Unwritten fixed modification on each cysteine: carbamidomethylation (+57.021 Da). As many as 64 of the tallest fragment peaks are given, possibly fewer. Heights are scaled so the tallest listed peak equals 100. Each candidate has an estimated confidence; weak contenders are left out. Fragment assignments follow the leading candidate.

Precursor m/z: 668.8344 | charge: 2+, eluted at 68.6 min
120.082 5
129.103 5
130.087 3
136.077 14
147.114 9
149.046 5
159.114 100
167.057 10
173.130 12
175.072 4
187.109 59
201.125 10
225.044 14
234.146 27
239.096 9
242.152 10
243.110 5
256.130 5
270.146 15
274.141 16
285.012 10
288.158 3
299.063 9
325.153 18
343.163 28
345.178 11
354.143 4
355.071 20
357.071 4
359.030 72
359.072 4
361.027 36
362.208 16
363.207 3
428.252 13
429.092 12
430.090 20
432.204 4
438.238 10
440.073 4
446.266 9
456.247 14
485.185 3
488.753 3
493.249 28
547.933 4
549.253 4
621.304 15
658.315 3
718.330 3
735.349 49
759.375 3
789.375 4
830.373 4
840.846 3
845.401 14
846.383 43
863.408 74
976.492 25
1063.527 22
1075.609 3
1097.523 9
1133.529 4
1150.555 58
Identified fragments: 129.103 -> y1-18, 130.087 -> y1-17, 147.114 -> y1, 159.114 -> a2, 173.130 -> SI-28 internal, 175.072 -> SS internal, 187.109 -> b2, 201.125 -> SI internal, 234.146 -> y2, 242.152 -> IQ internal, 243.110 -> QN internal, 256.130 -> b3-18, 270.146 -> SSI-18 internal, 274.141 -> b3, 288.158 -> SSI internal, 343.163 -> b4-18, 345.178 -> y3-17, 362.208 -> y3, 432.204 -> y7^2+, 456.247 -> b5-18, 488.753 -> y8^2+, 493.249 -> y4, 621.304 -> y5, 718.330 -> y6-17, 735.349 -> y6, 845.401 -> y7-18, 846.383 -> y7-17, 863.408 -> y7, 976.492 -> y8, 1063.527 -> y9, 1133.529 -> y10-17, 1150.555 -> y10
Peptide candidates: {"SVSSIQNQMQSK": 0.99}
Formula: C53H93N17O21S
Share of listed intensity explained: 67%
Bonds covered: 10 of 11
Protein's organism: Homo sapiens
Measured neutral mass: 1335.654 Da
Order not fixed by the main ion series: S1-V2

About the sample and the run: The biological source of the sample is Homo sapiens. Fragmentation was carried out by HCD.